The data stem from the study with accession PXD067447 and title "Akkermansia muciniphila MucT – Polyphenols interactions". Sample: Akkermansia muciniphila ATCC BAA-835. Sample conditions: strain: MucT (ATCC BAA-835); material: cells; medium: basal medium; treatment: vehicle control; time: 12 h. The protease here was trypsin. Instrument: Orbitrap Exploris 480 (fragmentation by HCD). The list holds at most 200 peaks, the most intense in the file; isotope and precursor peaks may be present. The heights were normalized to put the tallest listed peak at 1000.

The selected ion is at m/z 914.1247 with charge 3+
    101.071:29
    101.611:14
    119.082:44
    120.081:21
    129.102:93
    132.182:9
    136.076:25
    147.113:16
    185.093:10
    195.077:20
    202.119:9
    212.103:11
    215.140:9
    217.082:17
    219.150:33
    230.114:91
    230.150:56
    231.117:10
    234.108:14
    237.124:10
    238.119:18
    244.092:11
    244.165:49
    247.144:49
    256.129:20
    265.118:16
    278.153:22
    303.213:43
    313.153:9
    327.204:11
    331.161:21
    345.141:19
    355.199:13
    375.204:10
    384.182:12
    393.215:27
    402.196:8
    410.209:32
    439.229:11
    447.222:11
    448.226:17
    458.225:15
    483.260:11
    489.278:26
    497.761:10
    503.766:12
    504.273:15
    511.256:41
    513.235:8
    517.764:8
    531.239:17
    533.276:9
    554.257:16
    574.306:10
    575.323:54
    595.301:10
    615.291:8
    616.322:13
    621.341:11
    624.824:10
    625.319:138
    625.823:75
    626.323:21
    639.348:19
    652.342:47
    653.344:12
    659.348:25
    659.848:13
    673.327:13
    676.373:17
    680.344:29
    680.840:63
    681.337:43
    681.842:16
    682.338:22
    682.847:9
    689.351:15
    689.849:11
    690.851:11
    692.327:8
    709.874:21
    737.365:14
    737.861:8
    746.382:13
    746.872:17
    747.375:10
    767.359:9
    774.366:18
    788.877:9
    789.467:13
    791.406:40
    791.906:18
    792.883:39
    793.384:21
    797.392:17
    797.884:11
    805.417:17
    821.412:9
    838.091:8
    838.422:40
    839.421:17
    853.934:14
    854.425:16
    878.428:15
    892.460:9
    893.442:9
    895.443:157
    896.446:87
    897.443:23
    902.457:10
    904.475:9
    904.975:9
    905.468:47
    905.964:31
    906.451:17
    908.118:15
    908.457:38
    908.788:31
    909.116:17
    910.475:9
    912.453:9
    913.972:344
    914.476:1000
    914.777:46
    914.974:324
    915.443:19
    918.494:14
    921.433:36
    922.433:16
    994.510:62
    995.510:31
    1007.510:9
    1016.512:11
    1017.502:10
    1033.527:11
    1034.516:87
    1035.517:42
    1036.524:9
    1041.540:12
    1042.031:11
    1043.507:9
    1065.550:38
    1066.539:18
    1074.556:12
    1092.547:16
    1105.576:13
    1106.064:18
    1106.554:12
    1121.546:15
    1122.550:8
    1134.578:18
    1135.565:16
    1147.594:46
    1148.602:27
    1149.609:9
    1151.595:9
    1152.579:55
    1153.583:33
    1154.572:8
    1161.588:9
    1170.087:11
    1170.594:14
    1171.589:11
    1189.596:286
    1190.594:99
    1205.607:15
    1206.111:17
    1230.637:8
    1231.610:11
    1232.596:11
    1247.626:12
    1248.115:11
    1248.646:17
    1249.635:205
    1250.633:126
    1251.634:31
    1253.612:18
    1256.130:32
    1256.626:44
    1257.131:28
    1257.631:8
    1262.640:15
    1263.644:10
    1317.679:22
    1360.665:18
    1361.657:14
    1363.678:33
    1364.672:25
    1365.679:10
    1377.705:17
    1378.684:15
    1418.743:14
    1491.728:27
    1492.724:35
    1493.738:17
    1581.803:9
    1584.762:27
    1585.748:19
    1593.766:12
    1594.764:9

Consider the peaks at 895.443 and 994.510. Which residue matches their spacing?
gap=99.067; residue=valine (V); residue mass=99.068

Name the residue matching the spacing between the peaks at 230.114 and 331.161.
Observed difference: 101.047. Matching residue: threonine (T). Residue mass: 101.048.

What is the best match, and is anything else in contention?
TQTAEKDFILTDQPSAVGWYADRK
Confidence: confident

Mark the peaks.
101.07,imm(Q)
120.08,imm(F)
129.10,y1-H2O
136.08,imm(Y)
147.11,y1
185.09,int(PS)
202.12,a2
212.10,b2-H2O
215.14,int(LT)
217.08,int(TD)
230.11,b2
231.12,b2 isotope
238.12,int(PSA-H2O)
244.09,int(DQ)
256.13,int(PSA)
303.21,y2
313.15,b3-H2O
331.16,b3
345.14,int(TDQ)
355.20,int(PSAV)
402.20,b4
448.23,y7++
458.23,int(LTDQ)
489.28,y4
497.76,y8++
513.24,b5-H2O
517.76,b9++
531.24,b5
533.28,y9++
574.31,b10++
616.32,b11-NH3++
624.82,b11++
625.32,y11++
625.82,y11++ isotope
626.32,y11++ 2nd isotope
652.34,y5
653.34,y5 isotope
673.33,b12-H2O++
680.34,y12-H2O++
680.84,y12-NH3++
681.34,y12-NH3++ isotope
681.84,y12-NH3++ 2nd isotope
682.34,y12-NH3++ 3rd isotope
689.35,y12++
689.85,y12++ isotope
737.37,b13-H2O++
737.86,b13-H2O++ isotope
746.87,y13++
747.38,y13++ isotope
774.37,b7
788.88,y14-NH3++
797.39,y14++
838.42,y6
839.42,y6 isotope
853.93,y15++
878.43,y7-NH3
893.44,a8
895.44,y7
896.45,y7 isotope
897.44,y7 2nd isotope
908.12,prec-H2O+++
908.46,prec-NH3+++
908.79,prec-NH3+++ isotope
909.12,prec-NH3+++ 2nd isotope
910.48,y16++
921.43,b8
922.43,b8 isotope
994.51,y8
995.51,y8 isotope
1016.51,b9-H2O
1017.50,b9-NH3
1034.52,b9
1035.52,b9 isotope
1036.52,b9 2nd isotope
1065.55,y9
1105.58,y19++
1134.58,y10-H2O
1135.57,y10-NH3
1147.59,b10
1148.60,b10 isotope
1149.61,b10 2nd isotope
1152.58,y10
1153.58,y10 isotope
1161.59,y20-NH3++
1170.09,y20++
1170.59,y20++ isotope
1205.61,y21++
1206.11,y21++ isotope
1230.64,b11-H2O
1231.61,b11-NH3
1232.60,y11-NH3
1247.63,y22-NH3++
1248.65,b11
1249.64,y11
1250.63,y11 isotope
1251.63,y11 2nd isotope
1256.13,y22++
1256.63,y22++ isotope
1257.13,y22++ 2nd isotope
1257.63,y22++ 3rd isotope
1360.67,y12-NH3
1361.66,y12-NH3 isotope
1363.68,b12
1364.67,b12 isotope
1365.68,b12 2nd isotope
1377.71,y12
1491.73,b13
1492.72,y13
1493.74,y13 isotope
1593.77,y14
1594.76,y14 isotope

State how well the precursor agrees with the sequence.
m/z (calc) = 914.1241; error = +0.7 ppm.

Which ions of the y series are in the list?
y1, y2, y4, y5, y6, y7, y8, y9, y10, y11, y12, y13, y14, y15, y16, y19, y20, y21 and y22.

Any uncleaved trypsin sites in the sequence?
2 left uncut: after K6 and R23.